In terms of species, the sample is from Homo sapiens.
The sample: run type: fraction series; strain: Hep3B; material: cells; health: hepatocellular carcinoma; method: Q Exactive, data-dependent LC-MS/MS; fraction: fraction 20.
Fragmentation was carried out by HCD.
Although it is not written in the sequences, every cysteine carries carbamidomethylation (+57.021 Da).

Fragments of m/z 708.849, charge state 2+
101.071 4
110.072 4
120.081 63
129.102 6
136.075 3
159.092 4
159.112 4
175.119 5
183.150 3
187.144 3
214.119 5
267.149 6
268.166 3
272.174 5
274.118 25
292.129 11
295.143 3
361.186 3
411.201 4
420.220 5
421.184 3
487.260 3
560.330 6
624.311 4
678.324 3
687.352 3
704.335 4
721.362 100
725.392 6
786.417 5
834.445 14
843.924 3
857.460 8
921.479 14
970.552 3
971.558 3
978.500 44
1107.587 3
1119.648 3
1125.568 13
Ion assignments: {"F immonium": 120.081, "y1": 175.119, "int(FF-CO)": 267.149, "int(LPG)": 268.166, "b3-H2O": 274.118, "b3": 292.129, "int(FF)": 295.143, "y7++": 361.186, "y4": 420.220, "b4-H2O": 421.184, "y6": 624.311, "b7-H2O": 678.324, "y7-NH3": 704.335, "y7": 721.362, "y8": 834.445, "y9": 921.479, "y10": 978.500, "y11": 1125.568}
Candidates: {"GSFFGSLPGFSSAR": "99%"}
Modifications: none
Molecular formula: C65H93N17O19
Calculated mass: 1415.6834 Da
Matched intensity: 78%
Cleavages seen: 8 of 13
From protein: Perilipin-4 (PLIN4, Q96Q06)
Location: 20-33
Taxon: Homo sapiens
Order not fixed by the main ion series: G1-F3, G9-F10, S11-A13